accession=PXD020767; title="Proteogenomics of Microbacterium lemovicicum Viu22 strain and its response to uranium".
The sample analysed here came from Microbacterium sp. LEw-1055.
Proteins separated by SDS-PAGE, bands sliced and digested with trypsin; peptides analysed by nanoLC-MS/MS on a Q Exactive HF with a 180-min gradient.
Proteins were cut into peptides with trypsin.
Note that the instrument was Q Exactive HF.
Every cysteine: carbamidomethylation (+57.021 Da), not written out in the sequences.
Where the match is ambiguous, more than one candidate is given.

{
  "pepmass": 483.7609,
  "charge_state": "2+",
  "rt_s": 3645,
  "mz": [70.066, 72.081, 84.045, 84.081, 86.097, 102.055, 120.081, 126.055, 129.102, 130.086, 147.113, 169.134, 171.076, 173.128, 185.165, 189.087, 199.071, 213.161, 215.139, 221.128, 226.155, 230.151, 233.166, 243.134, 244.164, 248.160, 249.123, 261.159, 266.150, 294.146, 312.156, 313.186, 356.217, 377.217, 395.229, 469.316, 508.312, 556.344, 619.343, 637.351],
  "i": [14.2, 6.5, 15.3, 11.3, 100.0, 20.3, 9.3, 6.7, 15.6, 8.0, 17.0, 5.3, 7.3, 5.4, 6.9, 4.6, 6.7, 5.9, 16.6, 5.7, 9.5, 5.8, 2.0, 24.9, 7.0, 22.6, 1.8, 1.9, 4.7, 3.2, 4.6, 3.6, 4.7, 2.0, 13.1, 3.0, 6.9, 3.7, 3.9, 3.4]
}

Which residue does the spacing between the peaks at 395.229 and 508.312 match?
The difference is 113.083, which corresponds to leucine or isoleucine (L/I), residue mass 113.084.

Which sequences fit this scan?
ESLEIFTK
Conf.: very strong, 99%
Other contenders: none in contention

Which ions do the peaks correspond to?
* 84.05 = imm(E-H2O)
* 84.08 = imm(K-NH3)
* 86.10 = imm(L/I)
* 102.06 = a_1
* 120.08 = imm(F)
* 129.10 = y_1-H2O
* 130.09 = y_1-NH3
* 147.11 = y_1
* 189.09 = a_2
* 199.07 = b_2-H2O
* 215.14 = int. LE-CO
* 221.13 = int. FT-CO
* 230.15 = y_2-H2O
* 233.17 = int. IF-CO
* 243.13 = int. LE
* 248.16 = y_2
* 249.12 = int. FT
* 261.16 = int. IF
* 312.16 = b_3-H2O
* 356.22 = int. LEI
* 377.22 = y_3-H2O
* 395.23 = y_3
* 508.31 = y_4
* 619.34 = y_5-H2O
* 637.35 = y_5

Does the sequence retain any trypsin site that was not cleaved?
No missed cleavages.